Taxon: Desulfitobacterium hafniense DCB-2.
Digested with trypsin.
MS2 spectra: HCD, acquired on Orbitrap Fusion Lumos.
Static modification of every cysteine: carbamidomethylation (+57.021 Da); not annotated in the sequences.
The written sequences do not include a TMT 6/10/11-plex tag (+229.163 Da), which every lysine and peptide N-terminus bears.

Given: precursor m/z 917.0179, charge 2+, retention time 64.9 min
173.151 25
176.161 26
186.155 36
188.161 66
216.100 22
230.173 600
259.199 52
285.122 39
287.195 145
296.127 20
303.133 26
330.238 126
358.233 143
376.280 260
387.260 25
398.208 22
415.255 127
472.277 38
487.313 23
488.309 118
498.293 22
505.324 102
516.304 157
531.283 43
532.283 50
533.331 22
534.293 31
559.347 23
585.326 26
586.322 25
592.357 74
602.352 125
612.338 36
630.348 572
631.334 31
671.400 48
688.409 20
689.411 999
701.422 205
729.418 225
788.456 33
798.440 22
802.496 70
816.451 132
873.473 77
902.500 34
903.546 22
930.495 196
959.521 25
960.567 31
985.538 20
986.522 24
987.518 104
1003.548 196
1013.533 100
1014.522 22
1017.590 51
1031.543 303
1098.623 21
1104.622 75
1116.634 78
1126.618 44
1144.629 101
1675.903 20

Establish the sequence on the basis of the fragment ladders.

Precursor (2+) at m/z 917.0179: neutral mass 1832.021 Da.

y ions in order from the C-terminus, measured from water plus a proton (19.018):
y1 376.280: +357.262 = K(+229.16)
y2 505.324: +129.044 = E
y3 592.357: +87.033 = S
y4 689.411: +97.054 = P
y5 802.496: +113.085 = L/I
y6 903.546: +101.050 = T
y7 960.567: +57.021 = G
y8 1017.590: +57.023 = G
y9 1104.622: +87.032 = S
The gap from the last y ion to the whole peptide (MH+) is 728.41, which corresponds to a stretch that the mass alone does not identify

From a start of one proton (1.007), the b ions read from the N-terminal end:
b1 287.195: +286.188 = G with the terminal +229.16
b2 358.233: +71.038 = A
b3 415.255: +57.022 = G
b4 516.304: +101.049 = T
b5 630.348: +114.044 = N
b6 729.418: +99.070 = V
b7 816.451: +87.033 = S
b8 873.473: +57.022 = G
b9 930.495: +57.022 = G
b10 1031.543: +101.048 = T
b11 1144.629: +113.086 = L/I

The spectrum is assigned to GAGTNVSGGTIPSEK, calculated mass 1832.005 Da. Caveat: nothing in these steps tells L from I.

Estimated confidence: high
Ion assignments: y1+ (376.280); y2+ (505.324); y3+ (592.357); y4+ (689.411); y5+ (802.496); y6+ (903.546); y7+ (960.567); y8+ (1017.590); y9+ (1104.622); y10++ (602.352); b1+ (287.195); b2+ (358.233); b3+ (415.255); b4+ (516.304); b5+ (630.348); b6+ (729.418); b7+ (816.451); b8+ (873.473); b9+ (930.495); b10+ (1031.543); b11+ (1144.629); y2-H2O+ (487.313); y4-H2O+ (671.400); y7-NH3++ (472.277); b4-H2O+ (498.293); b5-H2O+ (612.338); b7-H2O+ (798.440); b10-H2O+ (1013.533); b10-NH3+ (1014.522); b11-H2O+ (1126.618); a1+ (259.199); a2+ (330.238); a3+ (387.260); a4+ (488.309); a6+ (701.422); a7+ (788.456); a9+ (902.500); a10+ (1003.548); a11+ (1116.634); TN internal (216.100); SGGT internal (303.133); whole tag (230.173)